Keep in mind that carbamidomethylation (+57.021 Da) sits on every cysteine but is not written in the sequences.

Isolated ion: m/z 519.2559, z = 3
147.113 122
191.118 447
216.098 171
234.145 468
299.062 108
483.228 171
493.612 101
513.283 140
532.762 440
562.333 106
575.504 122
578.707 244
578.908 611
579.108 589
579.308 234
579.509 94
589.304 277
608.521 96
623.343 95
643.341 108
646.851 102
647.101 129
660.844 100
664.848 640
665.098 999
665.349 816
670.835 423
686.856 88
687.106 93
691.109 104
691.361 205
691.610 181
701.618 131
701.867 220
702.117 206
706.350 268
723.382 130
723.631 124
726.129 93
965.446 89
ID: TNYLVMGRDSGQSK
Estimated confidence: 90%
Competing matches: none in contention
Chemical formula: C64H106N20O23S
Theoretical neutral mass: 1554.7460 Da
Matched intensity: 22%
Cleavages seen: 6 of 13
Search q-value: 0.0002
Measured neutral mass: 1554.746 Da
Ions assigned: y1 +K 147.113, y2 +S 234.145, y9 965.446, y9++ 483.228, y10++ +V 532.762, y11++ +L 589.304, y12++ +Y 670.835, b2 +TN 216.098

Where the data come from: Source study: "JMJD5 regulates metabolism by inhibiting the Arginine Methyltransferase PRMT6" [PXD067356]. Species in the dataset: Homo sapiens and Mus musculus. Experimental condition: genotype: JMJD5 wild type. The digestion used trypsin. The peptide ions were fragmented by HCD; the mass spectrometer was Orbitrap Fusion Lumos.